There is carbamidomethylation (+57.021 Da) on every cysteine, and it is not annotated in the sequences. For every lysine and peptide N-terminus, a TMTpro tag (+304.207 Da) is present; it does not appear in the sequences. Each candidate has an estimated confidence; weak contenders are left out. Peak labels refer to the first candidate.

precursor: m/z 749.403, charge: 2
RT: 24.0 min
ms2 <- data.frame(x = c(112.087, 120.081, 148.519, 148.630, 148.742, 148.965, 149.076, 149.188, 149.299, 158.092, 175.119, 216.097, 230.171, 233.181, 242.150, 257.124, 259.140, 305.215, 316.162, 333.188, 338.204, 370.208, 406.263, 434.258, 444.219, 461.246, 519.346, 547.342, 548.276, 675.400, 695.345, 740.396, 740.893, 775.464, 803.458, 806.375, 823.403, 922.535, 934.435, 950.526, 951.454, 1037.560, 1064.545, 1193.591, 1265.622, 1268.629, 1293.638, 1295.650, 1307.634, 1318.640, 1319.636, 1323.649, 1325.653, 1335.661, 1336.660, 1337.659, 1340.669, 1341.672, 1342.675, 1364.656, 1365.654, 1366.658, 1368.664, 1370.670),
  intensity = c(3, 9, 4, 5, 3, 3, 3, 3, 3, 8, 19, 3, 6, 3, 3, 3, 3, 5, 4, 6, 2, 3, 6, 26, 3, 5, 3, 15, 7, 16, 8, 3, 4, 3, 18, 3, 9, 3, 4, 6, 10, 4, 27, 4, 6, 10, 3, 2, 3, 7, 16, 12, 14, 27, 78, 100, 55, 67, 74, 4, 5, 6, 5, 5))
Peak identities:
* 175.119 = y1
* 333.188 = y3
* 461.246 = y4
* 548.276 = y5
* 695.345 = y6
* 823.403 = y7
* 951.454 = y8
* 1064.545 = y9
* 434.258 = b1
* 547.342 = b2
* 675.400 = b3
* 803.458 = b4
* 950.526 = b5
* 1037.560 = b6
* 158.092 = y1-NH3
* 259.140 = y2-NH3
* 316.162 = y3-NH3
* 444.219 = y4-NH3
* 806.375 = y7-NH3
* 934.435 = y8-NH3
* 406.263 = a1
* 519.346 = a2
* 775.464 = a4
* 922.535 = a5
* 740.396 = parent-H2O^2
* 740.893 = parent-NH3^2
* 370.208 = int(IQQ)
* 112.087 = immonium R-NH3
* 120.081 = immonium F
* 305.215 = tag ion
Best hit: EIQQFSQGTR [high]
PTMs: only the fixed ones
Elemental formula: C58[13C]7H105N17[15N]2O21
Calculated monoisotopic mass: 1496.7908 Da
Share of listed intensity explained: 31%
Source protein: Nucleolus and neural progenitor protein (NEPRO, Q6NW34)
Protein positions: 468-477
Observed mass: 1496.791 Da
Residues whose order the peaks leave open: G8-T9

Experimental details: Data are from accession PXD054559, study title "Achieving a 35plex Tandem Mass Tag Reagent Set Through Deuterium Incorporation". Derived from Homo sapiens. Experimental condition: material: cells. The protein sample was treated with trypsin for digestion. Which fragmentation method? HCD.